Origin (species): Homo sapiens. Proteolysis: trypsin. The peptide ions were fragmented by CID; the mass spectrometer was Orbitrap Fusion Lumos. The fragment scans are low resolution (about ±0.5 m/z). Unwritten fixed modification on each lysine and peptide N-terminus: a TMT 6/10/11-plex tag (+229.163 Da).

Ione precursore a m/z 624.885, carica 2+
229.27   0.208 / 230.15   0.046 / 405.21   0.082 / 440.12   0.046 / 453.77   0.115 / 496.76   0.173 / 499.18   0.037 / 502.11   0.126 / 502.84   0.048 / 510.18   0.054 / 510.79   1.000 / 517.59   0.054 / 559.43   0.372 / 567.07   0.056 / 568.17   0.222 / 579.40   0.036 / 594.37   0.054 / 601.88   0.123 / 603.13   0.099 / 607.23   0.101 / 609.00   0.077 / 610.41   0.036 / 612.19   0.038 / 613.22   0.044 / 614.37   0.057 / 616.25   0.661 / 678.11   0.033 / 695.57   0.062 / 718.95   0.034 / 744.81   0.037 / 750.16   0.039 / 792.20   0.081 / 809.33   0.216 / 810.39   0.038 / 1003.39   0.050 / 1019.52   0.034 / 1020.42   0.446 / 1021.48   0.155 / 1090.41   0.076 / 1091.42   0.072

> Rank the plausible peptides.
LRPVNPNPL
Match confidence: 0.99

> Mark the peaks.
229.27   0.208 y2 / 230.15   0.046 unassigned / 405.21   0.082 b5^2+ / 440.12   0.046 y4 / 453.77   0.115 y8^2+ or b6^2+ / 496.76   0.173 unassigned / 499.18   0.037 b2 / 502.11   0.126 unassigned / 502.84   0.048 unassigned / 510.18   0.054 unassigned / 510.79   1.000 b7^2+ / 517.59   0.054 unassigned / 559.43   0.372 b8^2+ / 567.07   0.056 unassigned / 568.17   0.222 a3 / 579.40   0.036 b3-NH3 / 594.37   0.054 unassigned / 601.88   0.123 unassigned / 603.13   0.099 unassigned / 607.23   0.101 unassigned / 609.00   0.077 unassigned / 610.41   0.036 unassigned / 612.19   0.038 unassigned / 613.22   0.044 unassigned / 614.37   0.057 unassigned / 616.25   0.661 prec-H2O^2+ / 678.11   0.033 unassigned / 695.57   0.062 b4 / 718.95   0.034 unassigned / 744.81   0.037 unassigned / 750.16   0.039 unassigned / 792.20   0.081 unassigned / 809.33   0.216 b5 / 810.39   0.038 b5 isotope / 1003.39   0.050 unassigned / 1019.52   0.034 unassigned / 1020.42   0.446 b7 / 1021.48   0.155 b7 isotope / 1090.41   0.076 unassigned / 1091.42   0.072 unassigned

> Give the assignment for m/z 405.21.
The peak at m/z 405.21 is the ion b5^2+, which here means the first 5 residues (LRPVN), charge 2+.